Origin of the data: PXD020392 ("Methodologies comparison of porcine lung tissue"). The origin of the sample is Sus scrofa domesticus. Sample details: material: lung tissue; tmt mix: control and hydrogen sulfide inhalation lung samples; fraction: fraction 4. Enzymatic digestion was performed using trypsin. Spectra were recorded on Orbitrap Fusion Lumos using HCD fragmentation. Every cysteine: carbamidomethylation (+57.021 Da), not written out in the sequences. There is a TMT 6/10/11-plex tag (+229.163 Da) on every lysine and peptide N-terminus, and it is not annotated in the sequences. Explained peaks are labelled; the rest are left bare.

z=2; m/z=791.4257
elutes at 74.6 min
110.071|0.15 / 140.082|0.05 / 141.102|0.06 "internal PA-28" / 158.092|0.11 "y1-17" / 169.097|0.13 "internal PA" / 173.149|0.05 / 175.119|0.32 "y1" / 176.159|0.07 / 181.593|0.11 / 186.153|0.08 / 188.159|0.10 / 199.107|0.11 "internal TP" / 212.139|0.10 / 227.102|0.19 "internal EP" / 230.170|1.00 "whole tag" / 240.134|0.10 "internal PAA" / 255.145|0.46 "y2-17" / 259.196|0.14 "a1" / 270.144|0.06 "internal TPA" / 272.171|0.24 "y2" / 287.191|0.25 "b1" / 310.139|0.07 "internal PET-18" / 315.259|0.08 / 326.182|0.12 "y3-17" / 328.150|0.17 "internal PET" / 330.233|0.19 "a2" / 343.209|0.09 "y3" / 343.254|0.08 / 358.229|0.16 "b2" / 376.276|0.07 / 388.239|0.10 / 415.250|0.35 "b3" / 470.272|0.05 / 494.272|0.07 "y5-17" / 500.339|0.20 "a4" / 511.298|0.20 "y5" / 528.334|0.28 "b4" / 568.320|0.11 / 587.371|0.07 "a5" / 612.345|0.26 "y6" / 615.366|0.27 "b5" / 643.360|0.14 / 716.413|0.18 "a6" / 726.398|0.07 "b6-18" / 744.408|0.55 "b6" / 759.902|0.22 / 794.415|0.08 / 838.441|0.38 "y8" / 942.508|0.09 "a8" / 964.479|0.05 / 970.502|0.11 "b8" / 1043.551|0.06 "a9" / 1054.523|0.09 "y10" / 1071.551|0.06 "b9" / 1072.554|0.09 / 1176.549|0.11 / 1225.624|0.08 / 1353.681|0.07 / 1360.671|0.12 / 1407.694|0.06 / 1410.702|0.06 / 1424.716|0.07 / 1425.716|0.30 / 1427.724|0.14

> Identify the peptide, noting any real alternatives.
GAGLSEPETPAAPR - almost certain

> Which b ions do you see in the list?
b1, b2, b3, b4, b5, b6, b8 and b9.

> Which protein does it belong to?
Protein phosphatase 1F (PPM1F, A0A8D1HBJ9), residues 422 to 435; it is shared, with other genes numbering 1.

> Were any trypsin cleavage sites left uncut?
Zero missed sites.